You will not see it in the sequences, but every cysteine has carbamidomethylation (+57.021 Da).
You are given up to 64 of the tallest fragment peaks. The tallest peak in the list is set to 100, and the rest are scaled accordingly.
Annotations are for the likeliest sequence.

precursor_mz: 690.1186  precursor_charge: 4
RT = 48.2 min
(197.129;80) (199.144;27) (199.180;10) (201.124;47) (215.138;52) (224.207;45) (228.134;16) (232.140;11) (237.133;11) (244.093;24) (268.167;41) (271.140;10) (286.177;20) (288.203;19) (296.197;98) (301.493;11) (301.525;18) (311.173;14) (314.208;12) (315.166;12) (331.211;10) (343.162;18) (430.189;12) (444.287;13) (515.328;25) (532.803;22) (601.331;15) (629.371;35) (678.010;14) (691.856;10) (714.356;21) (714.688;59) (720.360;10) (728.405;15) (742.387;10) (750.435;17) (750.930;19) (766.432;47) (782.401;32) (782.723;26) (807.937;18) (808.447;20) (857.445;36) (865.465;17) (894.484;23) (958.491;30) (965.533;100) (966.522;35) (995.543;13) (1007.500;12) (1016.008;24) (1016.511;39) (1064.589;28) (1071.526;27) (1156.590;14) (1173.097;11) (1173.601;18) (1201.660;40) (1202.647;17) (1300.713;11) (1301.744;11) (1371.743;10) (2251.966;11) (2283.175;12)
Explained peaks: y2 +GR at 232.140, y3 +V at 331.211, y4 +L at 444.287, y5 +A at 515.328, y6 +N at 629.371, y7 +H at 766.432, y8 +Q at 894.484, y9 +A at 965.533, y10 +V at 1064.589, y10++ at 532.803, y11 +H at 1201.660, y11++ at 601.331, y12 +V at 1300.713, y13 +A at 1371.743, y14++ +K at 750.435, y15++ +D at 807.937, y16++ +D at 865.465, y17++ +W at 958.491, y18++ +D at 1016.008, y19+++ +Q at 720.360, y21++ +SV at 1173.097, y21+++ at 782.401, b2 +LT at 215.138, b3 +V at 314.208, y18-NH3++ at 1007.500, y19-NH3++ at 1071.526, b2-H2O at 197.129, b3-H2O at 296.197, VV internal at 199.144, TV internal at 201.124, VQ internal at 228.134, VH internal at 237.133, QD internal at 244.093, VVS-H2O internal at 268.167, VVS internal at 286.177, SVQ internal at 315.166, VQD internal at 343.162, y14++ M+1 at 750.930, y18++ M+1 at 1016.511, y21++ M+1 at 1173.601
Likeliest peptide: LTVVSVQDWDDKAVHVAQHNALVGR (prob. 99%)
Formula: C121H193N37O37 | Calculated mass: 2756.4358 Da | Mass error: +3.4 ppm | Cleavages seen: 21 of 24 | Organism: Streptomyces peucetius | Order not shown by the fragments: L1-T2, S5-V6, G24-R25

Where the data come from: Taxonomy: Streptomyces peucetius subsp. caesius. The proteins were cleaved with trypsin. Spectra were recorded on Q Exactive HF using HCD fragmentation.